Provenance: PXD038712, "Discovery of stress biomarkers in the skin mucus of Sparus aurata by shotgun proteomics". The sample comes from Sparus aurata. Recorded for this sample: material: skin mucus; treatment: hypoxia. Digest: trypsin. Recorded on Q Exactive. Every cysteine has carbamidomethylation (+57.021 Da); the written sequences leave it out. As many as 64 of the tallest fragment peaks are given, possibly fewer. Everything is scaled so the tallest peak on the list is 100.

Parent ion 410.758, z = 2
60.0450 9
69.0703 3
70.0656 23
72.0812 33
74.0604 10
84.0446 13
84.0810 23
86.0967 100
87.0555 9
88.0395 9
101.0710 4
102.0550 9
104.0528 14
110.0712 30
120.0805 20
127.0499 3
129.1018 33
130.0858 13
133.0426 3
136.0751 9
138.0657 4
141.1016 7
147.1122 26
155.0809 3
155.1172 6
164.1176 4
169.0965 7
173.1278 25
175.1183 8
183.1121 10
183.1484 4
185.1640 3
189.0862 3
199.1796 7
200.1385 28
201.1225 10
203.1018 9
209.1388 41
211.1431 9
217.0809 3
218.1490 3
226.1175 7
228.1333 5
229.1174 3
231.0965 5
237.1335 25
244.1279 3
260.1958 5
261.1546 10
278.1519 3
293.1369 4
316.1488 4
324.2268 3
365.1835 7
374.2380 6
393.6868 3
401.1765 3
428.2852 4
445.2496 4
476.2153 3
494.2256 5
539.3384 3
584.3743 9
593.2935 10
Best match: HVPLLNK, probability 95%
Modifications: none
Bonds covered: 4 of 6
Protein's organism: Sparus aurata
Order not fixed by the main ion series: H1-V2, P3-L4
Identified fragments: immonium P at 70.0656; immonium V at 72.0812; immonium K-NH3 at 84.0810; immonium L/I at 86.0967; immonium N at 87.0555; immonium H at 110.0712; y1-H2O at 129.1018; y1-NH3 at 130.0858; y1 at 147.1122; internal PL-CO at 183.1484; internal LN-CO at 200.1385; a2 at 209.1388; internal PL at 211.1431; internal LN at 228.1333; b2 at 237.1335; y2-NH3 at 244.1279; y2 at 261.1546; internal PLL at 324.2268; y3 at 374.2380; y5 at 584.3743